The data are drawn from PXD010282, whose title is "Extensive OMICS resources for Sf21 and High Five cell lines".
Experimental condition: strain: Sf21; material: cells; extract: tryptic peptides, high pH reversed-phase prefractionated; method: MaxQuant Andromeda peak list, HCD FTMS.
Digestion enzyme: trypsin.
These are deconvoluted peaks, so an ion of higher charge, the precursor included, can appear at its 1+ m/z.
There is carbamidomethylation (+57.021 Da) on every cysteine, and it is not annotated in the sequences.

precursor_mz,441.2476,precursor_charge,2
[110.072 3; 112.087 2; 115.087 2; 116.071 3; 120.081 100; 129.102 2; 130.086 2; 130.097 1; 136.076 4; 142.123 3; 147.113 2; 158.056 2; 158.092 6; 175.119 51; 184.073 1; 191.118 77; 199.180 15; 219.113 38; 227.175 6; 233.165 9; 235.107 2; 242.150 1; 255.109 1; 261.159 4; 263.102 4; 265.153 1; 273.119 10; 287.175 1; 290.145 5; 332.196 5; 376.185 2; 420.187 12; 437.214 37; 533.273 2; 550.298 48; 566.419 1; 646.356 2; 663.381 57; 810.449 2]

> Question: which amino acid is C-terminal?
Arginine, R.

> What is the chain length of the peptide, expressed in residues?
Residues: 7.

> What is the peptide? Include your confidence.
AFLIFDR - 99%

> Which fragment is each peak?
- imm R-NH3, 112.087
- imm F, 120.081
- y1-NH3, 158.092
- y1, 175.119
- a2, 191.118
- int LI-CO, 199.180
- b2, 219.113
- int LI, 227.175
- int FL-CO, 233.165
- int FD-CO, 235.107
- int FL, 261.159
- int FD, 263.102
- y2-NH3, 273.119
- y2, 290.145
- b3, 332.196
- int IFD, 376.185
- y3-NH3, 420.187
- y3, 437.214
- y4-NH3, 533.273
- y4, 550.298
- y5-NH3, 646.356
- y5, 663.381
- y6, 810.449

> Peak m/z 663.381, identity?
The peak at m/z 663.381 comes from y5, that is, the last 5 residues (LIFDR), charge 1+.

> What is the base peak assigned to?
m/z 120.081 = imm F; the immonium ion of phenylalanine.